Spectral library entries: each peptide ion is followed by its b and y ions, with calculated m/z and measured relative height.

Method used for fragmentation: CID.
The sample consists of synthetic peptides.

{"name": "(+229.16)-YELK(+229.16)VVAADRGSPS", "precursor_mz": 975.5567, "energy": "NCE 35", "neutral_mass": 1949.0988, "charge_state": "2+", "ions": [[345.164, 7, "y7(2+)"], [393.234, 12, "b1"], [430.217, 5, "y9(2+)"], [503.257, 67, "y5"], [522.276, 33, "b2"], [618.284, 12, "y6"], [631.400, 19, "b7(2+)"], [635.360, 12, "b3"], [658.380, 10, "y11(2+)"], [666.918, 19, "b8(2+)"], [689.321, 21, "y7"], [714.922, 43, "y12(2+)"], [724.432, 62, "b9(2+)"], [760.358, 40, "y8"], [779.444, 19, "y13(2+)"], [802.482, 50, "b10(2+)"], [830.993, 24, "b11(2+)"], [859.427, 50, "y9"], [874.509, 100, "b12(2+)"], [923.035, 43, "b13(2+)"], [958.495, 93, "y10"], [992.618, 50, "b4"], [1091.687, 40, "b5"], [1190.755, 45, "b6"], [1261.792, 29, "b7"], [1315.753, 19, "y11"], [1332.829, 17, "b8"], [1428.837, 17, "y12"], [1447.856, 76, "b9"], [1557.880, 12, "y13"]]}

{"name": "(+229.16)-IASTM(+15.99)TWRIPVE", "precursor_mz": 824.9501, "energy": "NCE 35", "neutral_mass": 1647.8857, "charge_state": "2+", "ions": [[247.129, 1, "y2"], [343.254, 38, "b1"], [344.182, 30, "y3"], [414.291, 26, "b2"], [457.266, 11, "y4"], [501.323, 15, "b3"], [524.268, 4, "y8(2+)"], [574.792, 10, "y9(2+)"], [596.821, 78, "b8(2+)"], [602.371, 9, "b4"], [613.367, 26, "y5"], [618.308, 2, "y10(2+)"], [653.363, 59, "b9(2+)"], [653.827, 3, "y11(2+)"], [701.889, 22, "b10(2+)"], [749.406, 12, "b5"], [751.424, 100, "b11(2+)"], [799.446, 22, "y6"], [850.454, 16, "b6"], [900.494, 17, "y7"], [1036.533, 9, "b7"], [1047.529, 7, "y8"], [1148.577, 14, "y9"], [1192.635, 10, "b8"], [1235.609, 21, "y10"], [1305.719, 29, "b9"], [1306.646, 53, "y11"]]}

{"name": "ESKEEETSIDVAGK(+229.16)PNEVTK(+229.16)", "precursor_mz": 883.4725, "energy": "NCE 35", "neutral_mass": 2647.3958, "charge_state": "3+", "ions": [[345.177, 1, "b3"], [376.276, 13, "y1"], [417.180, 5, "b7(2+)"], [458.769, 4, "y6(2+)"], [474.219, 2, "b4"], [477.323, 14, "y2"], [576.392, 17, "y3"], [624.286, 2, "b11(2+)"], [637.398, 9, "y7(2+)"], [659.804, 1, "b12(2+)"], [665.908, 26, "y8(2+)"], [688.315, 3, "b13(2+)"], [701.427, 23, "y9(2+)"], [705.434, 12, "y4"], [750.961, 74, "y10(2+)"], [808.475, 19, "y11(2+)"], [819.477, 12, "y5"], [833.352, 25, "b7"], [865.017, 18, "y12(2+)"], [866.944, 92, "b14(2+)"], [908.533, 11, "y13(2+)"], [915.470, 9, "b15(2+)"], [916.530, 100, "y6"], [920.384, 10, "b8"], [959.057, 1, "y14(2+)"], [972.492, 22, "b16(2+)"], [1023.578, 1, "y15(2+)"], [1033.468, 8, "b9"], [1037.013, 30, "b17(2+)"], [1086.547, 14, "b18(2+)"], [1137.071, 9, "b19(2+)"], [1148.495, 64, "b10"], [1247.564, 37, "b11"], [1273.788, 1, "y7"], [1318.601, 11, "b12"], [1330.809, 9, "y8"], [1375.622, 5, "b13"], [1401.847, 5, "y9"], [1500.915, 2, "y10"], [1732.880, 5, "b14"]]}

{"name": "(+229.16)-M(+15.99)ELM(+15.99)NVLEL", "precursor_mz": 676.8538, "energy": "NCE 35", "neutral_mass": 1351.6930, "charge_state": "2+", "ions": [[261.145, 13, "y2"], [374.229, 26, "y3"], [506.248, 13, "b2"], [587.340, 6, "y5"], [619.332, 32, "b3"], [766.368, 10, "b4"], [880.411, 10, "b5"], [979.479, 100, "b6"], [1092.563, 61, "b7"]]}

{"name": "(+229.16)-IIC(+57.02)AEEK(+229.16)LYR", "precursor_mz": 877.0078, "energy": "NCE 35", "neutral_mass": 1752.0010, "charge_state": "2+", "ions": [[338.182, 3, "y2"], [343.254, 44, "b1"], [451.266, 4, "y3"], [456.338, 34, "b2"], [469.287, 2, "y5(2+)"], [569.327, 2, "y7(2+)"], [616.369, 17, "b3"], [649.342, 6, "y8(2+)"], [651.878, 15, "b7(2+)"], [687.406, 8, "b4"], [705.884, 19, "y9(2+)"], [708.420, 22, "b8(2+)"], [789.952, 49, "b9(2+)"], [808.524, 71, "y4"], [816.449, 52, "b5"], [937.567, 43, "y5"], [945.491, 51, "b6"], [1066.609, 12, "y6"], [1137.646, 28, "y7"], [1297.677, 53, "y8"], [1302.749, 11, "b7"], [1410.761, 100, "y9"], [1415.833, 13, "b8"], [1578.897, 39, "b9"]]}

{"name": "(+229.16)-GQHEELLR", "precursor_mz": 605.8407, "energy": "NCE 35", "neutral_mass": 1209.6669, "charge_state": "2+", "ions": [[175.119, 15, "y1"], [265.668, 1, "y4(2+)"], [287.192, 10, "b1"], [288.203, 8, "y2"], [330.190, 2, "y5(2+)"], [341.180, 15, "b4(2+)"], [398.719, 4, "y6(2+)"], [401.287, 47, "y3"], [405.701, 100, "b5(2+)"], [415.250, 21, "b2"], [462.243, 94, "b6(2+)"], [518.785, 29, "b7(2+)"], [530.330, 62, "y4"], [552.309, 42, "b3"], [659.372, 18, "y5"], [681.352, 61, "b4"], [796.431, 27, "y6"], [810.394, 52, "b5"], [923.478, 46, "b6"], [924.490, 27, "y7"], [1036.562, 49, "b7"]]}

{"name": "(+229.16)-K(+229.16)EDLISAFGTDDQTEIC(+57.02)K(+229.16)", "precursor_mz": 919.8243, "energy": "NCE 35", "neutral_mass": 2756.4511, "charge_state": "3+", "ions": [[294.218, 2, "b1(2+)"], [325.199, 1, "y3(2+)"], [358.739, 10, "b2(2+)"], [376.276, 26, "y1"], [389.720, 2, "y4(2+)"], [416.252, 52, "b3(2+)"], [472.794, 12, "b4(2+)"], [529.337, 26, "b5(2+)"], [536.306, 66, "y2"], [572.853, 33, "b6(2+)"], [587.428, 6, "b1"], [608.371, 53, "b7(2+)"], [619.300, 2, "y8(2+)"], [649.390, 49, "y3"], [669.824, 2, "y9(2+)"], [681.905, 43, "b8(2+)"], [698.335, 5, "y10(2+)"], [710.416, 26, "b9(2+)"], [716.471, 8, "b2"], [760.940, 27, "b10(2+)"], [771.869, 15, "y11(2+)"], [778.433, 27, "y4"], [807.388, 5, "y12(2+)"], [818.453, 100, "b11(2+)"], [831.498, 41, "b3"], [850.904, 4, "y13(2+)"], [875.967, 59, "b12(2+)"], [879.481, 50, "y5"], [907.446, 12, "y14(2+)"], [939.996, 37, "b13(2+)"], [944.582, 8, "b4"], [990.520, 23, "b14(2+)"], [1007.539, 24, "y6"], [1021.501, 2, "y16(2+)"], [1055.041, 33, "b15(2+)"], [1057.666, 13, "b5"], [1086.022, 3, "y17(2+)"], [1111.583, 50, "b16(2+)"], [1122.566, 28, "y7"], [1144.698, 8, "b6"], [1191.599, 18, "b17(2+)"], [1215.735, 12, "b7"], [1237.593, 18, "y8"], [1338.641, 8, "y9"], [1362.803, 10, "b8"], [1395.662, 30, "y10"], [1419.825, 5, "b9"], [1542.731, 6, "y11"], [1613.768, 1, "y12"], [1635.899, 3, "b11"], [1700.800, 4, "y13"], [1750.926, 1, "b12"]]}

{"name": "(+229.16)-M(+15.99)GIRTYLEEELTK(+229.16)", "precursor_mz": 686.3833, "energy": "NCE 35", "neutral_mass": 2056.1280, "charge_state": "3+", "ions": [[295.707, 2, "y3(2+)"], [352.210, 7, "b4(2+)"], [376.276, 53, "y1"], [377.206, 20, "b1"], [402.734, 3, "b5(2+)"], [424.750, 3, "y5(2+)"], [434.227, 7, "b2"], [477.323, 95, "y2"], [484.265, 8, "b6(2+)"], [489.271, 5, "y6(2+)"], [540.807, 7, "b7(2+)"], [545.813, 2, "y7(2+)"], [547.311, 7, "b3"], [590.407, 80, "y3"], [605.329, 60, "b8(2+)"], [627.345, 7, "y8(2+)"], [669.850, 60, "b9(2+)"], [677.869, 18, "y9(2+)"], [703.412, 17, "b4"], [719.450, 57, "y4"], [734.371, 100, "b10(2+)"], [755.919, 8, "y10(2+)"], [790.913, 57, "b11(2+)"], [804.460, 5, "b5"], [812.461, 15, "y11(2+)"], [840.972, 40, "y12(2+)"], [841.437, 62, "b12(2+)"], [848.493, 58, "y5"], [967.523, 2, "b6"], [977.535, 13, "y6"], [1090.619, 7, "y7"], [1209.650, 3, "b8"], [1253.683, 7, "y8"], [1338.693, 3, "b9"], [1354.730, 5, "y9"], [1467.735, 2, "b10"]]}

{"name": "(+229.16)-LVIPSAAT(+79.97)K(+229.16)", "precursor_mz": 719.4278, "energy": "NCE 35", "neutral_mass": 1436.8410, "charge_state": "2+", "ions": [[343.254, 100, "b1"], [376.276, 24, "y1"], [442.323, 24, "b2"], [555.407, 57, "b3"], [786.396, 14, "y5"], [883.449, 19, "y6"], [1095.601, 5, "y8"]]}

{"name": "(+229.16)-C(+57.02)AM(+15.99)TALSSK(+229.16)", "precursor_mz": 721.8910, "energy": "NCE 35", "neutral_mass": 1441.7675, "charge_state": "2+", "ions": [[550.340, 100, "y3"], [663.424, 50, "y4"], [734.461, 50, "y5"], [893.442, 50, "b6"]]}